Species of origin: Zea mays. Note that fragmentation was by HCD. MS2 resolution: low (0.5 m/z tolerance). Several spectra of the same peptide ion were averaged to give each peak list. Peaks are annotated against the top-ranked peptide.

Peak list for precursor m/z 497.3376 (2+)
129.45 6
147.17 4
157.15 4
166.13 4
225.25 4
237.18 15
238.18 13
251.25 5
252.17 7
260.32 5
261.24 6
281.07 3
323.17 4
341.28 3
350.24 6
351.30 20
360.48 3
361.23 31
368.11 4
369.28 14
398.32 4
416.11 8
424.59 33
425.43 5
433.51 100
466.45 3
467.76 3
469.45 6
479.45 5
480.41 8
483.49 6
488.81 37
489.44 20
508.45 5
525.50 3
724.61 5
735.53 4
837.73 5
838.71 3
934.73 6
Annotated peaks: 147.17 y1 +K; 469.45 y4 +PPK; 724.61 y6 +VR; 837.73 y7 +I; 369.28 b3 +RIV; 525.50 b4 +R; 424.59 b7++ +PPK; 252.17 b2-H2O; 351.30 b3-H2O; 508.45 b4-NH3; 341.28 a3; 488.81 precursor-H2O++; 838.71 y7 iso1
Possible sequences:
- RIVRPPKK [confident]
PTMs: none | Share of listed intensity explained: 34% | Bonds covered: 5 of 7 | Residues the ladder does not order: P5-K7